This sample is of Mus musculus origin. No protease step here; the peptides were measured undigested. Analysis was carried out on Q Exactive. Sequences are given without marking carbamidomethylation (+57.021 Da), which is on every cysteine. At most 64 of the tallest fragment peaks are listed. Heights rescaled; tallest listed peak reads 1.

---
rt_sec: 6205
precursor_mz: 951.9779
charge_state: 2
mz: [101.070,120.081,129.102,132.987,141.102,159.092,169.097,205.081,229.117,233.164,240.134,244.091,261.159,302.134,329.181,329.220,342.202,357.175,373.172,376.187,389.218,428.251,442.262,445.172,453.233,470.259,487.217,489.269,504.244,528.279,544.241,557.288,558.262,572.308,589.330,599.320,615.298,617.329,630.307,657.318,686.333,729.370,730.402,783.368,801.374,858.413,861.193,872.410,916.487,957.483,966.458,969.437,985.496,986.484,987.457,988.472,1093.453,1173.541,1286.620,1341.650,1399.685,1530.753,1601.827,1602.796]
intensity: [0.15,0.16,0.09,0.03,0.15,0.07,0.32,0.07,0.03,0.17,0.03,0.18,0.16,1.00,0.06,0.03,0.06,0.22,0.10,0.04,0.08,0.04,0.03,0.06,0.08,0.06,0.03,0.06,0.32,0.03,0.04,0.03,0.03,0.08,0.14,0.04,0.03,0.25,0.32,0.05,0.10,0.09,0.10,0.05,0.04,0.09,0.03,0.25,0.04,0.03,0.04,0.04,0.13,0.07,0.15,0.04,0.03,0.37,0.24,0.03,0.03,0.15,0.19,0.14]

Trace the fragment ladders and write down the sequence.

The precursor has m/z 951.9779 and charge 2+, which gives a neutral mass of 1901.941 Da.

y series, C-terminal residue first, counted from water plus a proton (19.018):
y? 205.081: +186.063 = a gap that could be W, or A + D, or E + G
y? 302.134: +97.053 = P
y? 373.172: +71.038 = A
y? 630.307: +257.135 = a gap that could be A + W, or E + K, or R + T
y? 729.370: +99.063 = V
y? 858.413: +129.043 = E
y? 987.457: +129.044 = E
y? 1173.541: +186.084 = W
y? 1286.620: +113.079 = L/I
y? 1399.685: +113.065 = L/I
End of the y ladder to MH+: 503.26 = residues not identified by this step

The b-ion series, read from the N-terminus, with a start of 1.007 (one proton):
b2 261.159: +260.152 = a gap that could be F + L/I
b3 389.218: +128.059 = Q
b4 504.244: +115.026 = D
b5 617.329: +113.085 = L/I
b6 730.402: +113.073 = L/I
b7 916.487: +186.085 = W
b? 1601.827: +685.340 = residues not identified by this step
Spacing between the final b ion and MH+ minus water: 283.11 = residues not identified by this step

The steps fix <gap 260.152>QDLLWEEV<gap 257.135>AP<gap 186.063>, where a mass stands for residues that they leave open. I and L are not distinguished.

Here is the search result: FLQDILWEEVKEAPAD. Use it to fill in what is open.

260.152 Da is FL, whose residues add up to 260.152.
257.135 Da is KE, whose residues add up to 257.138.
186.063 Da is AD, whose residues add up to 186.064.
Peptide mass: 1901.941 Da (calculated).

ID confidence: confident
Annotation: {"imm(Q)": 101.070, "imm(F)": 120.081, "internal AP-CO": 141.102, "imm(W)": 159.092, "internal AP": 169.097, "y(2)": 205.081, "internal DI": 229.117, "a(2)": 233.164, "internal APA": 240.134, "internal QD": 244.091, "b(2)": 261.159, "y(3)": 302.134, "internal KEA": 329.181, "internal DIL": 342.202, "internal LQD": 357.175, "y(4)": 373.172, "b(3)": 389.218, "internal VKEA": 428.251, "internal WEE": 445.172, "internal LQDI": 470.259, "b(4)-NH3": 487.217, "b(4)": 504.244, "internal DILW": 528.279, "internal WEEV": 544.241, "a(5)": 589.330, "b(5)-H2O": 599.320, "b(5)": 617.329, "y(6)": 630.307, "y(7)": 729.370, "b(6)": 730.402, "y(8)": 858.413, "b(7)": 916.487, "y(9)-H2O": 969.437, "y(9)": 987.457, "y(10)": 1173.541, "y(11)": 1286.620, "y(12)": 1399.685, "b(13)": 1601.827}